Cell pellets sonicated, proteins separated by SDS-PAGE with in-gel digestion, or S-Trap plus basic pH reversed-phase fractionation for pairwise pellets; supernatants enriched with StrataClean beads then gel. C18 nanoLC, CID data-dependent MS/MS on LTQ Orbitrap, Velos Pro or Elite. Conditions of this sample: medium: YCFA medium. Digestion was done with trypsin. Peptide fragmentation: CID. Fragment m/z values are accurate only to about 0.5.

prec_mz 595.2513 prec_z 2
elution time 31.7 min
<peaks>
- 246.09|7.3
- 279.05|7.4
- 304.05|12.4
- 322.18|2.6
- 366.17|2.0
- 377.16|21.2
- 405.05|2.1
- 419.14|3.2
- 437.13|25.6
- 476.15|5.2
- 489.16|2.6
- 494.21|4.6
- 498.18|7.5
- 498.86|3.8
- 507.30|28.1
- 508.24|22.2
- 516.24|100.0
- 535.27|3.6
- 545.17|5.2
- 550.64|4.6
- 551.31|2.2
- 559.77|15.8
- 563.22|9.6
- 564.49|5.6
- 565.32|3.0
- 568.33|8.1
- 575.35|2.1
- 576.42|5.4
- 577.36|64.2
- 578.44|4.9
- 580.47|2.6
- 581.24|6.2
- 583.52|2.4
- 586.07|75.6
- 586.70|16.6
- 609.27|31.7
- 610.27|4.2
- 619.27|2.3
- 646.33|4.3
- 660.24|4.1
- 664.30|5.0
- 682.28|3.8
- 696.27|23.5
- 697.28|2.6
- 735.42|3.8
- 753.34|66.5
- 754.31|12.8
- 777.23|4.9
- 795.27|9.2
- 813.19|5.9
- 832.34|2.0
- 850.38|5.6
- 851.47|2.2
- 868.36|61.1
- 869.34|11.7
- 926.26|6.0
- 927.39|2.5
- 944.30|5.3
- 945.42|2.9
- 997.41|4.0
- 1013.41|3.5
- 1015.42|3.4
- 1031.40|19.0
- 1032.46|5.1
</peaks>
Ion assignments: 246.09 = y2; 377.16 = y3; 508.24 = y4; 609.27 = y5; 696.27 = y6; 753.34 = y7; 868.36 = y8; 1031.40 = y9; 516.24 = y9++; 559.77 = y10++; 322.18 = b3; 437.13 = b4; 494.21 = b5; 581.24 = b6; 682.28 = b7; 813.19 = b8; 944.30 = b9; 1015.42 = b10; 850.38 = y8-H2O; 1013.41 = y9-H2O; 507.30 = y9-H2O++; 304.05 = b3-H2O; 419.14 = b4-H2O; 476.15 = b5-H2O; 563.22 = b6-H2O; 664.30 = b7-H2O; 795.27 = b8-H2O; 926.26 = b9-H2O; 997.41 = b10-H2O; 586.07 = prec-H2O++; 610.27 = y5 M+1; 697.28 = y6 M+1; 754.31 = y7 M+1; 851.47 = y8-H2O M+1; 869.34 = y8 M+1; 927.39 = b9-H2O M+1; 945.42 = b9 M+1; 1032.46 = y9 M+1
Leading candidate: ASYDGSTMMAR
Estimated confidence: near certain
Also possible: none found
Mods: none | Elemental formula: C47H76N14O18S2 | Share of listed intensity explained: 78% | Backbone bonds with an ion: 10 of 10 | Organism: Butyrivibrio fibrisolvens | Observed mass: 1188.488 Da | Residues the ladder does not order: none